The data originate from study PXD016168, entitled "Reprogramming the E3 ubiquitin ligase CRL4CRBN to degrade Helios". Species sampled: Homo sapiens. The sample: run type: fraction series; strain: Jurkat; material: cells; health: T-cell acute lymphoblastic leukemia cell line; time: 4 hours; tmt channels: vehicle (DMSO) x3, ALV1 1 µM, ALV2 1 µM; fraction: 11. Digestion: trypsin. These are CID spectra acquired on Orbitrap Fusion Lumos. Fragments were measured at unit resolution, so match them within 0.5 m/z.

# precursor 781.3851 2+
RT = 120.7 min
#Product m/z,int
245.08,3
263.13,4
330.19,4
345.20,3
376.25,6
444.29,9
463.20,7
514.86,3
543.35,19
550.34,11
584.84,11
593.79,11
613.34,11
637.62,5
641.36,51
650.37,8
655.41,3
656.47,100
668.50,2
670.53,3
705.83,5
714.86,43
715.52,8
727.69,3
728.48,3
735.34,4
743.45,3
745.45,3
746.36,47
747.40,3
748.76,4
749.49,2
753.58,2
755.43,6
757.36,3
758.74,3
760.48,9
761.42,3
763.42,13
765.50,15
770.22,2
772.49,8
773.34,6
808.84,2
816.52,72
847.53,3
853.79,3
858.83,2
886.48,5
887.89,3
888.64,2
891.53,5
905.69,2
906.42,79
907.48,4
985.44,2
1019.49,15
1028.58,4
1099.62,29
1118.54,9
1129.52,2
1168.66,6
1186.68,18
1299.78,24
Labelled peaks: 263.13 [y2 +ED], 376.25 [y3 +L], 463.20 [y4 +S], 746.36 [y7 +PDA], 906.42 [y8 +C(cam)], 1019.49 [y9 +I], 1118.54 [y10 +V], 345.20 [b1 +(tmt)-D], 444.29 [b2 +V], 543.35 [b3 +V], 656.47 [b4 +I], 816.52 [b5 +C(cam)], 1028.58 [b7 +PD], 1099.62 [b8 +A], 1186.68 [b9 +S], 1299.78 [b10 +L], 245.08 [y2-H2O], 1168.66 [b9-H2O], 772.49 [precursor-H2O 2+], 747.40 [y7 isotope], 907.48 [y8 isotope]
Top hit: (tmt)-DVVIC(cam)PDASLED
Probability correct: 0.99
Runners-up: none close
Mods: a TMT 6/10/11-plex tag on the N-terminus and carbamidomethylation on C5
Molecular formula: C63[13C]4H109N14[15N]O25S
Theoretical neutral mass: 1560.7544 Da
Precursor error: +0.8 ppm
Intensity explained: 61%
Bonds covered: 9 of 11
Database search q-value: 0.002
From protein: Parkinson disease protein 7 (PARK7, Q99497)
Residues: 49-60
Species: Homo sapiens
Neutral mass: 1560.756 Da
Order taken from the database: P6-D7, E11-D12